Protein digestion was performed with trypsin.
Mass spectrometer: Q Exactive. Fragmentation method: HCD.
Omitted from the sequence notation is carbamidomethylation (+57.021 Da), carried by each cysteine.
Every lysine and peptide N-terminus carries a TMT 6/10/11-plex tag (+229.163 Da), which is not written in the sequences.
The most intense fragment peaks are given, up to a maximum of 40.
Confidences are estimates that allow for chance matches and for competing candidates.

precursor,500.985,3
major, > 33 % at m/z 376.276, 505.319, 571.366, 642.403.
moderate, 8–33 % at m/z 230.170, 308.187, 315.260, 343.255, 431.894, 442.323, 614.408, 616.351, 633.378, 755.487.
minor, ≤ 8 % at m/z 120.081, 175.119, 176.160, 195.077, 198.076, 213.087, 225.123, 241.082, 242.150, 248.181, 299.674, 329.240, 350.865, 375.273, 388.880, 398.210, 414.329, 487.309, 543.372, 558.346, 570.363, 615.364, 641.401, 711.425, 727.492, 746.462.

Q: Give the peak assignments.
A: 230.170 cleaved tag, 242.150 LQ internal, 308.187 y3-H2O^2, 315.260 a1, 343.255 b1, 376.276 y1, 414.329 a2, 442.323 b2, 487.309 y2-H2O, 505.319 y2, 543.372 a3, 571.366 b3, 614.408 a4, 615.364 y3-H2O, 616.351 y3-NH3, 633.378 y3, 642.403 b4, 727.492 a5, 746.462 y4, 755.487 b5

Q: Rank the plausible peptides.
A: IVEAILQEK
Confidence in the match: 0.99